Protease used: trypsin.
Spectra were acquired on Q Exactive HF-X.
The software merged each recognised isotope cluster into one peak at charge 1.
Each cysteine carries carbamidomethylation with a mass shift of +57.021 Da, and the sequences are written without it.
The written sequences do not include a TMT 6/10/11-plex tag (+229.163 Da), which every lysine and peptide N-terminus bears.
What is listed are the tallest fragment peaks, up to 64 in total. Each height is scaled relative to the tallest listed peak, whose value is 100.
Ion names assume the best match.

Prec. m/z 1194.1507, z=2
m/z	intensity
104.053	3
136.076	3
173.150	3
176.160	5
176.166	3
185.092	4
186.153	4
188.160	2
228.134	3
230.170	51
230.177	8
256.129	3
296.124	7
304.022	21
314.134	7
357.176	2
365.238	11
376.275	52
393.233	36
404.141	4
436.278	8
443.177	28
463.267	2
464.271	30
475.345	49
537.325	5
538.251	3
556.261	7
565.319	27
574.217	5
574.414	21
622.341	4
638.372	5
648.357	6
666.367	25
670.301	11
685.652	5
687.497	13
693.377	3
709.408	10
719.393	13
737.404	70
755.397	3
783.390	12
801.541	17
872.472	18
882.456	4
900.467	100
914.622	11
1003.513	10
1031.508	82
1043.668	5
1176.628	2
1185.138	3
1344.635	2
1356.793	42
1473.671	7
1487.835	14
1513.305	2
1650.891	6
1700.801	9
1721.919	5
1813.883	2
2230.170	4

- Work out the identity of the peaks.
  imm(M) 104.053
imm(Y) 136.076
internal-PS 185.092
internal-IN 228.134
intact tag 230.170
internal-PSE-H2O 296.124
internal-PSE 314.134
internal-EIN 357.176
a_1 365.238
y_1 376.275
b_1 393.233
a_2 436.278
internal-PSEE 443.177
b_2 464.271
y_2 475.345
a_3 537.325
internal-PSEEI 556.261
b_3 565.319
y_3 574.414
a_4 638.372
b_4-H2O 648.357
b_4 666.367
internal-PSEEIN 670.301
y_4 687.497
a_5 709.408
b_5-H2O 719.393
b_5 737.404
y_5 801.541
a_6 872.472
b_6-H2O 882.456
b_6 900.467
y_6 914.622
a_7 1003.513
b_7 1031.508
y_7 1043.668
precursor-H2O 2+ 1185.138
b_10 1344.635
y_10 1356.793
b_11 1473.671
y_11 1487.835
y_12 1650.891
b_13 1700.801
b_14 1813.883

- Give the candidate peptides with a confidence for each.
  {"YATTAYMPSEEINLVVK": 0.99}

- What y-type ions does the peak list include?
  y1, y2, y3, y4, y5, y6, y7, y10, y11 and y12.